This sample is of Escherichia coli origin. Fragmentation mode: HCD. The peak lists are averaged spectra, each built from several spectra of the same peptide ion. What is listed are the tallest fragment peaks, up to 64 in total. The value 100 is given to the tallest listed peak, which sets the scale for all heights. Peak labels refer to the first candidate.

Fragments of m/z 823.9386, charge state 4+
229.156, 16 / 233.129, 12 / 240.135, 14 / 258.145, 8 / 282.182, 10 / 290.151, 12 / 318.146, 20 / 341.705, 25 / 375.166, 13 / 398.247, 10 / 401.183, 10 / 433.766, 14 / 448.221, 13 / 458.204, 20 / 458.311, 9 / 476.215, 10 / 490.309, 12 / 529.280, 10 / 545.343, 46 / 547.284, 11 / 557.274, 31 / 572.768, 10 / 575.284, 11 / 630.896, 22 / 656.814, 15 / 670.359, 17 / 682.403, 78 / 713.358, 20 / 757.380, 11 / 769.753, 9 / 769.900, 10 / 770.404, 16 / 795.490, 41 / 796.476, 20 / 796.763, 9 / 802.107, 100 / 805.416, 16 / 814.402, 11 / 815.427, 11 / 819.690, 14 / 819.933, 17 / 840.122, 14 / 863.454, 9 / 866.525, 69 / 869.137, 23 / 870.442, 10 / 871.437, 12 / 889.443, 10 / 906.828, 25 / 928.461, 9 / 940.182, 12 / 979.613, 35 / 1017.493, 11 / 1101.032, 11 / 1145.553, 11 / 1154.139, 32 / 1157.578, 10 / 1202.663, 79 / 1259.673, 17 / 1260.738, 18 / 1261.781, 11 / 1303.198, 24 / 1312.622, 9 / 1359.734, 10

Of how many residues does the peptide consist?
It contains 31 residues.

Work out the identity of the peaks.
y4+ = 458.311, y5+ = 545.343, y6+ = 682.403, y6++ = 341.705, y7+ = 795.490, y7++ = 398.247, y8+ = 866.525, y8++ = 433.766, y9+ = 979.613, y9++ = 490.309, y12++ = 630.896, y21++ = 1154.139, y21+++ = 769.753, y22++ = 1202.663, y22+++ = 802.107, y23++ = 1259.673, y23+++ = 840.122, y24++ = 1303.198, y24+++ = 869.137, y25++ = 1359.734, y25+++ = 906.828, b3+ = 318.146, b4+ = 375.166, b5+ = 476.215, b6+ = 575.284, b9+ = 889.443, b21++ = 1101.032, b22++ = 1157.578, b5-H2O+ = 458.204, b6-H2O+ = 557.274, b7-H2O+ = 670.359, b9-H2O+ = 871.437, a3+ = 290.151, a5+ = 448.221, a6+ = 547.284, prec-NH3++++ = 819.690, int GTV-H2O = 240.135, int GTV = 258.145, int PAL = 282.182, prec-NH3++++ M+1 = 819.933

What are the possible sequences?
GPYGTVLSNPPYGERLDSEPALIALHSLLGR 0.99

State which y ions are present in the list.
y4, y5, y6, y7, y8, y9, y12, y21, y22, y23, y24 and y25.

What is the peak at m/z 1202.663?
The peak at m/z 1202.663 is the ion y22++, which here means the last 22 residues (PPYGERLDSEPALIALHSLLGR), charge 2+.